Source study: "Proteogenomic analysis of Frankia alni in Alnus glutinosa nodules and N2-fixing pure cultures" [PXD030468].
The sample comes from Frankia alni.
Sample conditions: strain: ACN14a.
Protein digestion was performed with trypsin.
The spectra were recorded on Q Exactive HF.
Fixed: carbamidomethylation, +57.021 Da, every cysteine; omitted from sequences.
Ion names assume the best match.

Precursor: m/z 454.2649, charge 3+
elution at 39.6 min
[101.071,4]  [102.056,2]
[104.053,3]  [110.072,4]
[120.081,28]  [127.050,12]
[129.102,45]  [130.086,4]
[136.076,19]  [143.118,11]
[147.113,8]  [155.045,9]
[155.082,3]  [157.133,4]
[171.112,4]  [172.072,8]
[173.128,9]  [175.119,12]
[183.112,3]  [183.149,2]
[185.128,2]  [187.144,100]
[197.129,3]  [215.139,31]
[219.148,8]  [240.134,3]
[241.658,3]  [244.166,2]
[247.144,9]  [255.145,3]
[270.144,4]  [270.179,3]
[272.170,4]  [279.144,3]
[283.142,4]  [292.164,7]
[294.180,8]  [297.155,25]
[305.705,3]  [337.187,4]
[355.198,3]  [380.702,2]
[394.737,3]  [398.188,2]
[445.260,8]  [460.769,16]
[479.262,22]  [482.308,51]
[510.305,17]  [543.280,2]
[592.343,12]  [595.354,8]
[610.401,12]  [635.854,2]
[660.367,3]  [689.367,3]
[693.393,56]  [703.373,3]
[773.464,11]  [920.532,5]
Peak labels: 175.119 [y1 +R], 272.170 [y2 +P], 482.308 [y4 +PL], 241.658 [y4^2], 610.401 [y5 +K], 305.705 [y5^2], 773.464 [y6 +Y], 920.532 [y7 +F], 460.769 [y7^2], 510.305 [y8^2 +V], 595.354 [y10^2 +GL], 172.072 [b2 +GN], 255.145 [y2-NH3], 155.045 [b2-NH3], 270.179 [GLV internal], 120.081 [imm F], 136.076 [imm Y]
Call: GNGLVFYKPLPR
Match probability: 99%
Elemental formula: C65H101N17O15
Calculated mass: 1359.7663 Da
Bond coverage: 8 of 11
Protein: VOC domain-containing protein (FRAAL4180, Q0RI50)
Location: 119-130
Measured neutral mass: 1359.773 Da